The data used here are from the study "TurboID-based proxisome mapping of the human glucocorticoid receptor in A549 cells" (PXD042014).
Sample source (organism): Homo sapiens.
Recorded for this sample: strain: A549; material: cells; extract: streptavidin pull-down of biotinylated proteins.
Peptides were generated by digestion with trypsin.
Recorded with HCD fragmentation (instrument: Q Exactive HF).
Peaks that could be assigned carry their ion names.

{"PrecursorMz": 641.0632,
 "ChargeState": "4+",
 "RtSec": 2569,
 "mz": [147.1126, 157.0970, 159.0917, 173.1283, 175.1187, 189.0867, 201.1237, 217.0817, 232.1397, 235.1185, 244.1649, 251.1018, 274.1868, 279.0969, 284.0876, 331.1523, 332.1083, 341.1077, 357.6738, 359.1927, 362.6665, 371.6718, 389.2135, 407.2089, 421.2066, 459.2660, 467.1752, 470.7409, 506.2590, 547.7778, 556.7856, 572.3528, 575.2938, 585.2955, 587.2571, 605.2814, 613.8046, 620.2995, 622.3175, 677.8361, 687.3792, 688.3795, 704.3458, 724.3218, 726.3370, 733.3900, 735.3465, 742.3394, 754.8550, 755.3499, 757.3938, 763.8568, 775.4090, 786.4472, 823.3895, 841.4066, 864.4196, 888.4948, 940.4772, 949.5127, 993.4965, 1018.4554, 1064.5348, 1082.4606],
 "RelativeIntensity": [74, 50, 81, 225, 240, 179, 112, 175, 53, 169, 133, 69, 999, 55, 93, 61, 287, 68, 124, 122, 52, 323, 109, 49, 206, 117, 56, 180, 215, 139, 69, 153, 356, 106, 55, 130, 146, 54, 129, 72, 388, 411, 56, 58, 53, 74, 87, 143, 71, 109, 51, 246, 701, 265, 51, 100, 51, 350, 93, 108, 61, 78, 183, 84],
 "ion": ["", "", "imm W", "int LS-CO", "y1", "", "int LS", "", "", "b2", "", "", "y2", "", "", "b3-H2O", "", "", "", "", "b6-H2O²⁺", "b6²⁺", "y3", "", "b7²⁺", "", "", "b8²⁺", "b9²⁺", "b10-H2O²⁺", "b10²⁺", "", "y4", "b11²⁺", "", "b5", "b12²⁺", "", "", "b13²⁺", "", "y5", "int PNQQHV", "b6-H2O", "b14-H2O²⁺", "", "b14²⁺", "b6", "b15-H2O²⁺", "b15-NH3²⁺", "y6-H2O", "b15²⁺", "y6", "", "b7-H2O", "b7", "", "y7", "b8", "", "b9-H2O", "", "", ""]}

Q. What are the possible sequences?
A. HPNQQHVVATGGQDGM[+15.9949]LSIWDVR, 99%

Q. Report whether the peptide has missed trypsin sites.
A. None.

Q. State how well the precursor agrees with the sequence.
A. Referenced to the computed m/z of 641.0633, the error is -0.2 ppm.

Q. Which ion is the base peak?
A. Identity of m/z 274.1868: y2 - the last 2 residues (VR), charge 1+.